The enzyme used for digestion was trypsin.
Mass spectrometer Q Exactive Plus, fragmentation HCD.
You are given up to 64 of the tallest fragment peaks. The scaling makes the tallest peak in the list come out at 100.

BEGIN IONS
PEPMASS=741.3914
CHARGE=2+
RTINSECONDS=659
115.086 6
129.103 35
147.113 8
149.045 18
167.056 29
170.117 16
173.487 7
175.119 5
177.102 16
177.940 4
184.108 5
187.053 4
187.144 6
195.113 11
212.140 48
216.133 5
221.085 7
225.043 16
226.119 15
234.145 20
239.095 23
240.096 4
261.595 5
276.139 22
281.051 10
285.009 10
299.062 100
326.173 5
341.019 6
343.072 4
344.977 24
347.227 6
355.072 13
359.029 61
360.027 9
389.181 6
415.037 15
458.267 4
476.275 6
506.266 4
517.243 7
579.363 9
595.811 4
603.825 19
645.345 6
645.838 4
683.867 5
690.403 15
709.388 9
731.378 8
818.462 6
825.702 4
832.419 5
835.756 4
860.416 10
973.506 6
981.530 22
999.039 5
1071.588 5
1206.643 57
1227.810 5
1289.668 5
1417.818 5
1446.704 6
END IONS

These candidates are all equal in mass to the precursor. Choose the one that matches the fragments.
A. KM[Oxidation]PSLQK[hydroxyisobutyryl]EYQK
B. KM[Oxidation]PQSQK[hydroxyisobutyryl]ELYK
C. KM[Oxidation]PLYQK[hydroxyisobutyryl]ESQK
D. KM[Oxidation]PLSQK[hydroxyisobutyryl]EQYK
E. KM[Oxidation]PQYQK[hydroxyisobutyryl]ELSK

E, KM[Oxidation]PQYQK[hydroxyisobutyryl]ELSK. Ion matches (b and y): 4 for A, 5 for B, 4 for C, 4 for D and 10 for E.

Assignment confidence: probable
Peak identities:
129.10  y1-H2O
147.11  y1
212.14  b2-CH4SO
216.13  y2-H2O
234.15  y2
276.14  b2
347.23  y3
389.18  int PQY
458.27  y4-H2O
476.28  y4
517.24  int PQYQ
603.83  y9++
690.40  y5
709.39  parent-CH4SO++
731.38  int PQYQK[hydroxyisobutyryl]
818.46  y6
860.42  int PQYQK[hydroxyisobutyryl]E
981.53  y7
1206.64  y9
1289.67  y10-CH4SO